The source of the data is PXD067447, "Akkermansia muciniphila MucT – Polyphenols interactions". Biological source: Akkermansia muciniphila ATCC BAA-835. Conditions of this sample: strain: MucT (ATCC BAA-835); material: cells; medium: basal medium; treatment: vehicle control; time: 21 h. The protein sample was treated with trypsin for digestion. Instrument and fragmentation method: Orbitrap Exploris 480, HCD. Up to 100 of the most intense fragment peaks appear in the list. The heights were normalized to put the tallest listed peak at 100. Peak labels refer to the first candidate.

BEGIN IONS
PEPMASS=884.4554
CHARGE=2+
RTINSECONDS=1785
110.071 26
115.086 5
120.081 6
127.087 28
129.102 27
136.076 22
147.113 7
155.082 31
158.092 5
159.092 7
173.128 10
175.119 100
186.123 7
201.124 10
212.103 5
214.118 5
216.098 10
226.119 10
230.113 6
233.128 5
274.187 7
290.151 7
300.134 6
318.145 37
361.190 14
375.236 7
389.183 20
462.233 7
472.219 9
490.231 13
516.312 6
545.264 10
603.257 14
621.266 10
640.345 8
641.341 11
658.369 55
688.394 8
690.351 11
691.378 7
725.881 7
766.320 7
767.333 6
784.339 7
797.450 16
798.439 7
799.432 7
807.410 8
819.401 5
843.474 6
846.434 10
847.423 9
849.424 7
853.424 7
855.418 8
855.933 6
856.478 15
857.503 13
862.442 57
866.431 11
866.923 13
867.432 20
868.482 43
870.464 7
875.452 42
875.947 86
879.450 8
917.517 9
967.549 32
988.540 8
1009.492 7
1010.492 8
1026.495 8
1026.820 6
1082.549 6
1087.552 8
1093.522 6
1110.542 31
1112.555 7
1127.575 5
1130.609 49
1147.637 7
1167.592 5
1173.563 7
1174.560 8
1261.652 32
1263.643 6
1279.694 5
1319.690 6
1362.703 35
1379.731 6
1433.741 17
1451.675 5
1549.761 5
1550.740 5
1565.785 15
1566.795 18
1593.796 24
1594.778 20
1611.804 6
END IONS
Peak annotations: y1+ +R (175.119); y2+ +V (274.187); y3+ +T (375.236); y5+ +PW (658.369); y9+ (1147.637); y11+ +TM (1379.731); y12++ +A (725.881); y13++ +Y (807.410); y14++ +P (855.933); b2+ +GP (155.082); b3+ +Y (318.145); b4+ +A (389.183); b5+ +T (490.231); b6+ +M (621.266); b7+ +Y (784.339); b10+ +VAR (1110.542); b14+ (1593.796); y1-NH3+ (158.092); y5-H2O+ (640.345); y5-NH3+ (641.341); y6-NH3+ (797.450); y7-NH3+ (868.482); y8-NH3+ (967.549); y9-NH3+ (1130.609); y10-NH3+ (1261.652); y11-NH3+ (1362.703); y12-NH3+ (1433.741); y14-NH3++ (847.423); b3-H2O+ (300.134); b5-H2O+ (472.219); b6-H2O+ (603.257); b7-H2O+ (766.320); b10-NH3+ (1093.522); a2+ (127.087); a3+ (290.151); a4+ (361.190); a5+ (462.233); a10+ (1082.549); a14+ (1565.785); prec-H2O++ (875.452); prec-NH3++ (875.947); int TV-CO (173.128); int TV (201.124); Y immonium (136.076); W immonium (159.092); a14+ M+1 (1566.795)
Possible peptides:
#1 GPYATMYVARPWTVR, 99%
Theoretical neutral mass: 1766.8926 Da
Matched intensity: 65%
Bond coverage: 11 of 14
Protein match: methylmalonyl-CoA mutase (Amuc_1983, B2UNS8)
Residues: 64-78
Organism: Akkermansia muciniphila